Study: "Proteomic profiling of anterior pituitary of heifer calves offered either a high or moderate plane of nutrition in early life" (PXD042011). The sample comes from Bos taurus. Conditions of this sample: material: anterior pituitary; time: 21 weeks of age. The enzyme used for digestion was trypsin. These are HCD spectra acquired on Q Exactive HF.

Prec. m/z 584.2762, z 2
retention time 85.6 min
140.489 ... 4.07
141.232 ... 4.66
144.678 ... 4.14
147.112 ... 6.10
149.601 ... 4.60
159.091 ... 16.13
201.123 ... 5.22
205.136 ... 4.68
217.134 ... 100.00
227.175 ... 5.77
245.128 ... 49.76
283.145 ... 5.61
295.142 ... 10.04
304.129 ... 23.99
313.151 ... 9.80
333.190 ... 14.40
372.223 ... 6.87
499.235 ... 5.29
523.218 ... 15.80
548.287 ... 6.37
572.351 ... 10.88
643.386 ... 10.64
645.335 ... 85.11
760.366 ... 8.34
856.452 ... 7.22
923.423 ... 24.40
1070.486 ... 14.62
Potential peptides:
1. PFYDPSQWK (0.99)
Modified residues: none; Cleavages seen: 7 of 8; Observed mass: 1166.538 Da; Order not shown by the fragments: S6-Q7
Ions assigned:
140.489 ... 4.07 <?>
141.232 ... 4.66 <?>
144.678 ... 4.14 <?>
147.112 ... 6.10 <y1+>
149.601 ... 4.60 <?>
159.091 ... 16.13 <immonium W>
201.123 ... 5.22 <?>
205.136 ... 4.68 <?>
217.134 ... 100.00 <a2+>
227.175 ... 5.77 <?>
245.128 ... 49.76 <b2+>
283.145 ... 5.61 <?>
295.142 ... 10.04 <internal PSQ-H2O>
304.129 ... 23.99 <?>
313.151 ... 9.80 <internal PSQ>
333.190 ... 14.40 <y2+>
372.223 ... 6.87 <?>
499.235 ... 5.29 <?>
523.218 ... 15.80 <b4+>
548.287 ... 6.37 <y4+>
572.351 ... 10.88 <?>
643.386 ... 10.64 <?>
645.335 ... 85.11 <y5+>
760.366 ... 8.34 <y6+>
856.452 ... 7.22 <?>
923.423 ... 24.40 <y7+>
1070.486 ... 14.62 <y8+>